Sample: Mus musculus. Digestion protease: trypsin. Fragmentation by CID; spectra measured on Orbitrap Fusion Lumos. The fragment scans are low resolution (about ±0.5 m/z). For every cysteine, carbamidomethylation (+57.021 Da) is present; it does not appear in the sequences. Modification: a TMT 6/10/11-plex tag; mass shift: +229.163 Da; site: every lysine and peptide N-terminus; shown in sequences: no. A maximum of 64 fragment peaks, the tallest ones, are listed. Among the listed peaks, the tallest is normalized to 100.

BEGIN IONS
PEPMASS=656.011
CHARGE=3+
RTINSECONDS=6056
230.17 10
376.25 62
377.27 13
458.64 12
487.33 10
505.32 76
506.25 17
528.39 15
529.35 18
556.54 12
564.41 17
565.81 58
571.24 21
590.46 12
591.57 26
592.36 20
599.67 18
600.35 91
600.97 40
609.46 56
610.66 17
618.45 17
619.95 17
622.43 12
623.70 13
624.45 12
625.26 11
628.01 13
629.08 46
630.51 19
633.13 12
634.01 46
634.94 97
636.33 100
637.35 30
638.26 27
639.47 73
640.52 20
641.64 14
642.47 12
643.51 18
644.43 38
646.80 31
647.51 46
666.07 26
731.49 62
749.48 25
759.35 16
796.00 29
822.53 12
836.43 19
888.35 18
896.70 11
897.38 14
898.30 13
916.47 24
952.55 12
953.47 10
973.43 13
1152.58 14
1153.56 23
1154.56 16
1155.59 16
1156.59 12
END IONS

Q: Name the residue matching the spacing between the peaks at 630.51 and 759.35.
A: The step is 128.84; glutamate (E) has residue mass 129.04 and matches it.

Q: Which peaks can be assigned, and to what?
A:
  636.33 y3
  600.35 b9-18^2
  505.32 y2
  376.25 y1
  731.49 b11^2
  565.81 b8^2
  609.46 b9^2
  637.35 y3 M+1
  666.07 b10^2
  749.48 y4
  836.43 y5
  630.51 b4
  529.35 b3
  888.35 b6
  506.25 y2 M+1
  759.35 b5
  377.27 y1 M+1
  487.33 y2-18

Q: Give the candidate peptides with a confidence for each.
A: EAVTEENQSLMEK, probability 0.99

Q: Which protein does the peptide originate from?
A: Dystonin (Dst, Q91ZU6), residues 4961 to 4973.